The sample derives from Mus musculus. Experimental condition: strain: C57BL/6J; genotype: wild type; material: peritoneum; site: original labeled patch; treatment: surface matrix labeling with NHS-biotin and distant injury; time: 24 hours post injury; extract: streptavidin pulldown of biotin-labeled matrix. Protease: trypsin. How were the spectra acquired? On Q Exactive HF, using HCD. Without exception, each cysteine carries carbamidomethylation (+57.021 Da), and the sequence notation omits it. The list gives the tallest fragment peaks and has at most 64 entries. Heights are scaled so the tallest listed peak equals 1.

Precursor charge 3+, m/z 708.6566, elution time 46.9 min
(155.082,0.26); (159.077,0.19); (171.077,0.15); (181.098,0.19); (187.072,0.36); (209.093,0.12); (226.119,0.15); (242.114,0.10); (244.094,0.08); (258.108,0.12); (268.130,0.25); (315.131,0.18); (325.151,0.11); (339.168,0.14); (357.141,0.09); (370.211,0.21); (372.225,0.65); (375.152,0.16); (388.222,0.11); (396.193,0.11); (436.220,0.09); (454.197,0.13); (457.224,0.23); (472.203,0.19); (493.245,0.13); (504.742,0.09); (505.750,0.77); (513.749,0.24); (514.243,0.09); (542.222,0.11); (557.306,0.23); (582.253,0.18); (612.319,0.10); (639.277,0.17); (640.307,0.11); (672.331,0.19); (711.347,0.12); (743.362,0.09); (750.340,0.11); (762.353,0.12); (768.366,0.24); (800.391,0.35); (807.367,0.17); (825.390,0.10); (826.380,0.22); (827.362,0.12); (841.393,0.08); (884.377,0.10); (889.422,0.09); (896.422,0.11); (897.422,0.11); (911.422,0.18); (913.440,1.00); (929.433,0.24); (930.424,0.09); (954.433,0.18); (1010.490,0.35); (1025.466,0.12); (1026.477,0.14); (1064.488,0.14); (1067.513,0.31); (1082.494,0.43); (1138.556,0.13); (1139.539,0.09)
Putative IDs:
#1 GEAGP(ox)P(ox)GP(ox)AGFAGPP(ox)GADGQPGAK, probability 50%
Precursor neutral mass: 2122.948 Da
Annotated peaks: [(372.225, "y4"), (557.306, "y6"), (672.331, "y7"), (800.391, "y9"), (913.440, "y10"), (457.224, "y10++"), (1010.490, "y11"), (505.750, "y11++"), (1067.513, "y12"), (1138.556, "y13"), (187.072, "b2"), (258.108, "b3"), (315.131, "b4"), (1025.466, "y23-NH3++"), (159.077, "a2"), (155.082, "internal GP"), (171.077, "internal GP(ox)"), (226.119, "internal QP"), (242.114, "internal AGP(ox)"), (244.094, "internal GAD"), (268.130, "internal GPP(ox)"), (325.151, "internal GPP(ox)G"), (339.168, "internal AGPP(ox)"), (357.141, "internal P(ox)GAD"), (454.197, "internal PP(ox)GAD"), (542.222, "internal P(ox)GADGQ")]